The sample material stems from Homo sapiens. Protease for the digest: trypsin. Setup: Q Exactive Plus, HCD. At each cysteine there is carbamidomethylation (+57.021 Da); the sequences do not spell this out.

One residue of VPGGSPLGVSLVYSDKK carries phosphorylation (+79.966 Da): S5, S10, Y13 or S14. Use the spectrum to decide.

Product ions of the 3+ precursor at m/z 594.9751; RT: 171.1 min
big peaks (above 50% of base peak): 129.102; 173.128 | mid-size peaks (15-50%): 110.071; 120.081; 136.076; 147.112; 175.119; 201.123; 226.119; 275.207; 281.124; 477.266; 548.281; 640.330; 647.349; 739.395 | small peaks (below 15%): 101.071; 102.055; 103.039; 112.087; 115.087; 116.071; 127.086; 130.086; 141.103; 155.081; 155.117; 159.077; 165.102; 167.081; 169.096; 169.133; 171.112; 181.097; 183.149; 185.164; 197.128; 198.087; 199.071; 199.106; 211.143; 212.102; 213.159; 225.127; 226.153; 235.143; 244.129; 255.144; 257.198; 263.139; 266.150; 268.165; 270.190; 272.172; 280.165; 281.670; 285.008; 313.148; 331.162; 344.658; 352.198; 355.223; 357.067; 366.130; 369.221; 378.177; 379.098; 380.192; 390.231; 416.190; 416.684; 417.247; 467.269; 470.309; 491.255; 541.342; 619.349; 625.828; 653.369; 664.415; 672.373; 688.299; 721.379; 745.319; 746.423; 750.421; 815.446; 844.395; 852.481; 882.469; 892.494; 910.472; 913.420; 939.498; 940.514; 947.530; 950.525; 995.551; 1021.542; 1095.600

The modification lies on S5, hence VPGGS[Phospho]PLGVSLVYSDKK. When tested against b8 at 745.319, b9 at 844.395 and y10 at 1095.600, the placement at S5 holds and the placement at S10 does not. A fit to y5 at 640.330, y6 at 739.395 and b8 at 745.319 is obtained with S5 and not with Y13. On the basis of y4 at 477.266, y5 at 640.330 and y6 at 739.395, the site that fits is S5, not S14.

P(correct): 0.99
Peaks accounted for: 129.102 [y1-H2O]; 130.086 [y1-NH3]; 136.076 [Y immonium]; 147.112 [y1]; 169.133 [a2]; 197.128 [b2]; 212.102 [PGG internal]; 226.119 [GVS-H2O internal]; 226.153 [a3]; 244.129 [GVS internal]; 257.198 [y2-H2O]; 268.165 [PLG internal]; 275.207 [y2]; 313.148 [SDK-H2O internal]; 331.162 [SDK internal]; 366.130 [YSD internal]; 379.098 [PGGS[Phospho] internal]; 380.192 [b5-H3PO4]; 390.231 [y3]; 477.266 [y4]; 640.330 [y5]; 647.349 [b8-H3PO4]; 653.369 [y12^2]; 688.299 [b7]; 721.379 [y6-H2O]; 739.395 [y6]; 745.319 [b8]; 746.423 [b9-H3PO4]; 844.395 [b9]; 852.481 [y7]; 913.420 [b10-H2O]; 1021.542 [y9-NH3]; 1095.600 [y10]